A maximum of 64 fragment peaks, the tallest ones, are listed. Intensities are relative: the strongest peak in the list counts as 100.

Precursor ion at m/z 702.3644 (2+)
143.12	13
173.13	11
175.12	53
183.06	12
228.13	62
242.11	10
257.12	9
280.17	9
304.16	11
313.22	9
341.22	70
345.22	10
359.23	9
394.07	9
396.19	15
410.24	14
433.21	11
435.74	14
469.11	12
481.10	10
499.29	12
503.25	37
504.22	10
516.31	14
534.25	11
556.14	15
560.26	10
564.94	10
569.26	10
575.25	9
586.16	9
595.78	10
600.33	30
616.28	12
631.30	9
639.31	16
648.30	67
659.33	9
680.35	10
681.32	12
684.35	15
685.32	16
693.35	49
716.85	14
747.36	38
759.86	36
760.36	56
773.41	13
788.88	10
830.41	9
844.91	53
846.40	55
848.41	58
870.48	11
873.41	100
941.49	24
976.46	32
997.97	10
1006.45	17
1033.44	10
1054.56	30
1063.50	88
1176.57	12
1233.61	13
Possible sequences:
1) (ac)-KGLSQTVSQEER (high)
Modifications: acetylation on the N-terminus
Elemental formula: C57H98N18O23
Intensity explained: 42%
Cleavages seen: 10 of 11
Source protein: Rho guanine nucleotide exchange factor 26 (ARHGEF26, Q96DR7)
Residues: 427-438
Organism: Homo sapiens
Measured neutral mass: 1402.714 Da
Labelled peaks:
- 175.12: y_1+
- 304.16: y_2+
- 433.21: y_3+
- 648.30: y_5+
- 747.36: y_6+
- 848.41: y_7+
- 976.46: y_8+
- 1063.50: y_9+
- 1176.57: y_10+
- 1233.61: y_11+
- 228.13: b_2+
- 341.22: b_3+
- 830.41: y_7-H2O+
- 410.24: b_4-H2O+
- 143.12: a_1+
- 313.22: a_3+
- 693.35: precursor-H2O++

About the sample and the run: Sample organism: Homo sapiens. A COFRADIC protocol is applied to enrich ubiquitinated peptides from a native human Jurkat cell lysate and map endogenous ubiquitination sites without tagged ubiquitin or remnant antibodies. A single lysate was processed and its COFRADIC fractions were analysed separately by LC-MS/MS. Experimental condition: run type: fraction series; strain: Jurkat; material: cell lysate; extract: ubiquitinated peptides (COFRADIC enrichment); method: Q Exactive. Cleavage enzyme: trypsin. Fragmentation used: HCD.